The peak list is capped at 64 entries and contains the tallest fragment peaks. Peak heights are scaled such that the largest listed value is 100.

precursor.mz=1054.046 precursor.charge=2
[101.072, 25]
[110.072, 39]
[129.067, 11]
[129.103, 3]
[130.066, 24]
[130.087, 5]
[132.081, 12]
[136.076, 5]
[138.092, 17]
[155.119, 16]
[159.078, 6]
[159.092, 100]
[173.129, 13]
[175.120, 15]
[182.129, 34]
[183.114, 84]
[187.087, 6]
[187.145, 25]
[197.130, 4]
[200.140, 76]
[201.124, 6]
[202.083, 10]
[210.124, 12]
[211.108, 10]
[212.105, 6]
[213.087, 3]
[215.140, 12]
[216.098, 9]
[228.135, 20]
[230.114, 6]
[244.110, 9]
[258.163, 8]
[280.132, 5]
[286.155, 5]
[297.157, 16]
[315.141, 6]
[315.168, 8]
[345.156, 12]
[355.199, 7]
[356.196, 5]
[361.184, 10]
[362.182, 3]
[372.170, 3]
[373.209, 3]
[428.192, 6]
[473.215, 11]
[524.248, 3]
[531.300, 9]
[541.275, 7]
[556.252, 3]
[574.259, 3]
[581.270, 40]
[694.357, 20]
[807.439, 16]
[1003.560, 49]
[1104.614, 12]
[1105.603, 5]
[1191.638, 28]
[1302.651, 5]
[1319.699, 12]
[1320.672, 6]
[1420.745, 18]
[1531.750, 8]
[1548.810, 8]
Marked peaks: 101.072 = imm. Q; 136.076 = imm. Y; 159.078 = int. TG; 159.092 = imm. W; 175.120 = y1; 187.145 = a2; 197.130 = b2-H2O; 212.105 = int. QT-H2O; 215.140 = b2; 216.098 = int. QS; 230.114 = int. QT; 244.110 = int. GW; 286.155 = y2-H2O; 345.156 = int. TGW; 355.199 = b4-H2O; 361.184 = y3; 372.170 = int. GWQ; 373.209 = b4; 473.215 = int. TGWQ; 524.248 = y4; 541.275 = b5-H2O; 581.270 = y5; 694.357 = y6; 807.439 = y7; 1003.560 = y9; 1104.614 = y10; 1191.638 = y11; 1319.699 = y12; 1420.745 = y13; 1548.810 = y14
Assignment: TITGWQTQSTPVLLGYGER
ID confidence: near certain, 99%
Formula: C94H147N25O30
Matched intensity: 49%
Protein's organism: Neurospora crassa

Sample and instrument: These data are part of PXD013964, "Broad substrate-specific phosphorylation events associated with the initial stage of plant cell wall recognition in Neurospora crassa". The sample comes from Neurospora crassa. Recorded for this sample: strain: FGSC 2489; genotype: wild type; medium: Vogel's salts, pre-grown on 2% sucrose; treatment: D-xylose; dose: 2 mM; time: 2 minute. Digestion was done with trypsin. Instrument: Q Exactive.